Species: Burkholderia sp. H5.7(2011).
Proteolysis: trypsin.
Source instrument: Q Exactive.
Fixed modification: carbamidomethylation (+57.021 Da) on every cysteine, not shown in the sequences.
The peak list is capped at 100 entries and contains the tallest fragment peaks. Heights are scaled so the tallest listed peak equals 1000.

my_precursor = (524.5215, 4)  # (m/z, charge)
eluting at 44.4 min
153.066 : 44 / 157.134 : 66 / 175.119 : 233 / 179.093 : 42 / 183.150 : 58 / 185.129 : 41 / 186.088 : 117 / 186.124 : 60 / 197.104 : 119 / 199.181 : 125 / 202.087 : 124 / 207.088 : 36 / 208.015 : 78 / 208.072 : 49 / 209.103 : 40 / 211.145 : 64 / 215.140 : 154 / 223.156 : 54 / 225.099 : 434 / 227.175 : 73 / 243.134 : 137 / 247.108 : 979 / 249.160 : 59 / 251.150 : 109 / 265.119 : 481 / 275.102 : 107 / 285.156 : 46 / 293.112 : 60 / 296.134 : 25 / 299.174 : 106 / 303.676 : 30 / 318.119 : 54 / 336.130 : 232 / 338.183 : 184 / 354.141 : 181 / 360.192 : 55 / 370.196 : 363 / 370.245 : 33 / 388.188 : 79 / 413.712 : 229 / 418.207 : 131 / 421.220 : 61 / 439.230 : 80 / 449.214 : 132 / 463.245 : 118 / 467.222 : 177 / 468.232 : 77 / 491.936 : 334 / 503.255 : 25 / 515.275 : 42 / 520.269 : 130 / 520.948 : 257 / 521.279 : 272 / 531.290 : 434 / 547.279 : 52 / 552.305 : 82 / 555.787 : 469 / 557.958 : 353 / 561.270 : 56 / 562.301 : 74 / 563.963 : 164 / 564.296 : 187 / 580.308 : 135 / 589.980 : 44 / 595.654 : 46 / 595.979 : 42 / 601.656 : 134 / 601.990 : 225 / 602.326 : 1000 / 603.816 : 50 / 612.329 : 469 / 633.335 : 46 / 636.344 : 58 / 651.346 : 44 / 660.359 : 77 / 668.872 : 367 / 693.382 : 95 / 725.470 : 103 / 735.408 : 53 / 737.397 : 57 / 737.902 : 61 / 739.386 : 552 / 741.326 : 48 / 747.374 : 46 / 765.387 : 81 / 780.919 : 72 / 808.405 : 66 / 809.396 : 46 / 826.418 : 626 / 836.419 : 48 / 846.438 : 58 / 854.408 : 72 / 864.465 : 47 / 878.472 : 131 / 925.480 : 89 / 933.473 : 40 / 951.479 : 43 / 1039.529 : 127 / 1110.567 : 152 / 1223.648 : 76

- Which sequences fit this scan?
  EYLESHLIANVSHALNER, confident

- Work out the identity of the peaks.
  - y1, 175.119
- y3, 418.207
- y4, 531.290
- y5, 602.326
- y6, 739.386
- y6++, 370.196
- y7, 826.418
- y7++, 413.712
- y8, 925.480
- y8++, 463.245
- y9, 1039.529
- y9++, 520.269
- y10, 1110.567
- y10++, 555.787
- y11, 1223.648
- y11++, 612.329
- y12++, 668.872
- y13++, 737.397
- y13+++, 491.936
- y14++, 780.919
- y14+++, 520.948
- y15+++, 563.963
- y16+++, 601.656
- b2, 293.112
- b13++, 747.374
- y7-H2O, 808.405
- y7-NH3, 809.396
- y10-NH3++, 547.279
- y11-NH3++, 603.816
- y12-NH3++, 660.359
- b2-H2O, 275.102
- b3-H2O, 388.188
- b6-H2O, 741.326
- b7-H2O, 854.408
- a2, 265.119
- internal IA-CO, 157.134
- internal IA, 185.129
- internal AN, 186.088
- internal SH-CO, 197.104
- internal LI-CO, 199.181
- internal SH-H2O, 207.088
- internal HA, 209.103
- internal LE-CO, 215.140
- internal HL-CO, 223.156
- internal SH, 225.099
- internal LI, 227.175
- internal LE, 243.134
- internal HL, 251.150
- internal ANV, 285.156
- internal SHA, 296.134
- internal IAN, 299.174
- internal ESH-H2O, 336.130
- internal SHL, 338.183
- internal ESH, 354.141
- internal LESH, 467.222
- y14+++ iso1, 521.279
- y15+++ iso1, 564.296
- y16+++ iso1, 601.990
- y13++ iso1, 737.902

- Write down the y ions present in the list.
  y1, y3, y4, y5, y6, y7, y8, y9, y10, y11, y12, y13, y14, y15 and y16.

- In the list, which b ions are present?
  b2 and b13.